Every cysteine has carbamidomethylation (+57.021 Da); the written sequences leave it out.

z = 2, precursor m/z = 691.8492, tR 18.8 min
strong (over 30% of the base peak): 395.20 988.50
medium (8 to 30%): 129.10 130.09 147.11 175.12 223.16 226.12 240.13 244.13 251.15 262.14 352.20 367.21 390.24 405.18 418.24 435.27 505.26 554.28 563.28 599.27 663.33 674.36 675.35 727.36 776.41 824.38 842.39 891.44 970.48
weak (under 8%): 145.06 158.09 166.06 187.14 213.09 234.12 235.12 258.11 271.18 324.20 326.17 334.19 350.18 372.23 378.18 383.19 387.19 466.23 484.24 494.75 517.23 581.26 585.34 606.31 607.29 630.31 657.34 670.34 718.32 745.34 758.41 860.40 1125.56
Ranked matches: {"[Carbamyl]-TLHPDLGTDKDK": "99%"}
Formula: C58H95N17O22
Calculated monoisotopic mass: 1381.6838 Da
Precursor error: +0.1 ppm
Explained intensity: 63%
Source protein: L-lactate dehydrogenase A chain (LDHA, P00338)
Precursor neutral mass: 1381.684 Da
Stretches of unproven order: none
Ions assigned: {"147.11": "y1", "262.14": "y2", "390.24": "y3", "505.26": "y4", "606.31": "y5", "663.33": "y6", "776.41": "y7", "891.44": "y8", "988.50": "y9", "494.75": "y9++", "1125.56": "y10", "563.28": "y10++", "145.06": "b1", "395.20": "b3", "607.29": "b5", "129.10": "y1-H2O", "130.09": "y1-NH3", "244.13": "y2-H2O", "372.23": "y3-H2O", "970.48": "y9-H2O", "554.28": "y10-H2O++", "240.13": "b2-H2O", "367.21": "a3", "213.09": "int(PD)", "223.16": "int(LH-CO)", "235.12": "int(HP)", "251.15": "int(LH)", "326.17": "int(PDL)", "383.19": "int(PDLG)", "387.19": "int(DLGT)", "484.24": "int(PDLGT)", "599.27": "int(PDLGTD)"}

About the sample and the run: Species sampled: Homo sapiens. Experimental condition: clinical group: histologically normal; time: adult; material: monocytes; extract: basic reversed-phase peptide fractionation; method: basic reversed-phase fractionation, LTQ Orbitrap Elite; fraction: 24. The peptides come from proteins digested with trypsin. Fragmentation technique: HCD.